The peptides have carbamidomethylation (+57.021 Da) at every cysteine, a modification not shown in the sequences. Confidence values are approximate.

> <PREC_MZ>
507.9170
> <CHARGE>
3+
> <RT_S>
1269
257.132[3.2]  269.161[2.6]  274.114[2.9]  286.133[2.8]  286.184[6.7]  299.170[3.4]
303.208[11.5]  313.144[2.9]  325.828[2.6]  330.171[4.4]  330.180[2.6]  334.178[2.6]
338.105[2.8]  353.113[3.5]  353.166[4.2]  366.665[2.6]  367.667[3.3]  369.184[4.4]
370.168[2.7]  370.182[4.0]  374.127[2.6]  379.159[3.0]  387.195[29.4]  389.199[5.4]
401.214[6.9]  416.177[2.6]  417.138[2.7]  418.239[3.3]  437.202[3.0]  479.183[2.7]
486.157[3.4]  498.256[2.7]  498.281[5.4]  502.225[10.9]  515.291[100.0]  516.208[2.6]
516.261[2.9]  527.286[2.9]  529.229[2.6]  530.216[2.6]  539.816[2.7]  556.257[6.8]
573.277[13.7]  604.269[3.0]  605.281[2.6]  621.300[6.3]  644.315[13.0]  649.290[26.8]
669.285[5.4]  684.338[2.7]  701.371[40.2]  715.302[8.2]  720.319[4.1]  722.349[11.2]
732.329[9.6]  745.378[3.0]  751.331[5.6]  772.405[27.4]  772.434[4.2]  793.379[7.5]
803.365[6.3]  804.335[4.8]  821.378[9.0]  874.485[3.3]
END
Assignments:
| m/z | ion |
|---|---|
| 303.208 | y2 +RK |
| 418.239 | y3 +D |
| 515.291 | y4 +P |
| 701.371 | y5 +W |
| 772.405 | y6 +A |
| 502.225 | b5 |
| 649.290 | b6 +F |
| 821.378 | b8 +TA |
| 286.184 | y2-NH3 |
| 401.214 | y3-NH3 |
| 684.338 | y5-NH3 |
| 732.329 | b7-H2O |
| 366.665 | b7-H2O^2 |
| 803.365 | b8-H2O |
| 330.180 | a3 |
| 621.300 | a6 |
| 793.379 | a8 |
| 369.184 | int. PDR |
| 374.127 | int. NDGS |
Proposed sequence: KNDGSFTAWPDRK
Confidence in the match: firm, 99%
Modifications: none; Molecular formula: C67H100N20O21; Share of listed intensity explained: 57%; Cleavages seen: 7 of 12; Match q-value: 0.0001; Neutral mass: 1520.729 Da; Order taken from the database: K1-S5, R12-K13

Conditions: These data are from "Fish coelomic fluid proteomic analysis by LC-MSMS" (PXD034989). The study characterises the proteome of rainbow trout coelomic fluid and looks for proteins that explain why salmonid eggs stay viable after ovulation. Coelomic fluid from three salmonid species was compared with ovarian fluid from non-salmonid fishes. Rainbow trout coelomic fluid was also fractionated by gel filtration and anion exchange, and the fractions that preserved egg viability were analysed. The peptides come from proteins digested with trypsin. The spectra were recorded on timsTOF Pro.